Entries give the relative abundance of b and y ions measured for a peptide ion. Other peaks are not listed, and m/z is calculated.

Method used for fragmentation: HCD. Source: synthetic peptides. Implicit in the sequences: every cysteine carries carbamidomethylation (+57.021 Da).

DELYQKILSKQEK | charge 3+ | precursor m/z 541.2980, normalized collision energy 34
147.113 33 y1
245.077 100 b2
276.155 7 y2
310.174 4 y5^2+
358.161 17 b3
366.716 5 y6^2+
389.193 2 b6^2+
404.214 9 y3
423.258 3 y7^2+
487.306 14 y8^2+
521.224 3 b4
532.309 10 y4
551.335 10 y9^2+
619.341 33 y5
632.867 48 y10^2+
649.283 3 b5
689.409 40 y11^2+
732.425 26 y6
753.930 2 y12^2+
777.378 2 b6
845.509 16 y7
890.462 4 b7
973.604 9 y8
1101.663 2 y9

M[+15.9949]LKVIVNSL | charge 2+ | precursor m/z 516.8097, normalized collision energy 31
132.102 75 y1
219.134 100 y2
261.127 23 b2
333.177 14 y3
350.725 10 b6^2+
389.222 13 b3
407.746 8 b7^2+
451.262 13 b8^2+
488.290 62 b4
601.374 89 b5
700.443 84 b6
814.486 46 b7
901.518 12 b8

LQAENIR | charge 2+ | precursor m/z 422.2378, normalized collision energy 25
175.119 4 y1
242.150 25 b2
288.203 2 y2
313.187 2 b3
365.696 4 y6^2+
402.246 5 y3
531.289 9 y4
602.326 100 y5
730.384 14 y6

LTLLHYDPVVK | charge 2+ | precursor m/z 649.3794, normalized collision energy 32
147.113 34 y1
215.139 22 b2
246.181 47 y2
328.223 13 b3
345.250 4 y3
428.732 4 b7^2+
429.229 36 y7^2+
441.307 4 b4
442.302 100 y4
477.258 5 b8^2+
485.771 15 y8^2+
542.313 11 y9^2+
557.329 12 y5
578.366 17 b5
592.837 11 y10^2+
720.393 27 y6
741.429 10 b6
856.456 42 b7
857.452 56 y7
953.509 7 b8
970.536 13 y8
1052.578 17 b9
1083.620 6 y9
1151.646 4 b10
1184.667 1 y10

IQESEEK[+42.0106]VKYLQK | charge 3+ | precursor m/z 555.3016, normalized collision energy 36
147.113 81 y1
242.150 100 b2
275.171 51 y2
340.211 3 y5^2+
371.193 8 b3
388.255 48 y3
389.745 4 y6^2+
474.797 28 y7^2+
539.319 49 y8^2+
551.319 90 y4
603.840 29 y9^2+
647.356 86 y10^2+
679.414 100 y5
711.877 60 y11^2+
759.396 3 b12^2+
775.907 14 y12^2+
778.482 70 y6
948.588 41 y7
1077.630 30 y8
1206.673 11 y9
1276.642 8 b10
1293.705 16 y10
1422.747 1 y11

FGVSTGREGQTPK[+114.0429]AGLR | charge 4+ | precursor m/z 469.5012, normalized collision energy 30
175.119 9 y1
205.097 35 b2
288.203 2 y2
304.166 6 b3
329.703 1 y5^2+
345.224 22 y3
378.230 87 y6^2+
391.198 2 b4
416.262 55 y4
428.754 8 y7^2+
446.220 1 b9^2+
495.602 2 y13^3+
510.249 3 b10^2+
524.613 10 y14^3+
557.636 7 y15^3+
560.773 1 b11^2+
576.643 4 y16^3+
609.299 2 b12^2+
658.399 16 y5
663.865 3 y11^2+
692.376 14 y12^2+
705.368 1 b7
730.368 4 b13^2+
742.900 26 y13^2+
755.452 44 y6
786.416 100 y14^2+
856.500 4 y7
1019.490 2 b10
1120.538 3 b11

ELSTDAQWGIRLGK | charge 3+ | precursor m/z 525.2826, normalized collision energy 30
147.113 20 y1
204.134 8 y2
237.163 2 y4^2+
243.134 12 b2
317.218 4 y3
322.216 8 y6^2+
415.256 19 y7^2+
473.319 16 y4
479.285 13 y8^2+
514.804 48 y9^2+
572.317 84 y10^2+
586.404 8 y5
622.841 50 y11^2+
643.425 48 y6
666.357 100 y12^2+
722.899 3 y13^2+
829.504 51 y7
957.563 11 y8
1028.600 3 y9
1143.627 3 y10

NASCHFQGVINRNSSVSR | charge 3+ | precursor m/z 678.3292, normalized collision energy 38
175.119 27 y1
186.087 25 b2
262.151 8 y2
460.239 2 y8^2+
516.781 7 y9^2+
535.283 7 y5
570.209 2 b5
594.826 36 y11^2+
649.326 9 y6
658.855 63 y12^2+
732.389 100 y13^2+
800.919 47 y14^2+
880.934 27 y15^2+
924.450 30 y16^2+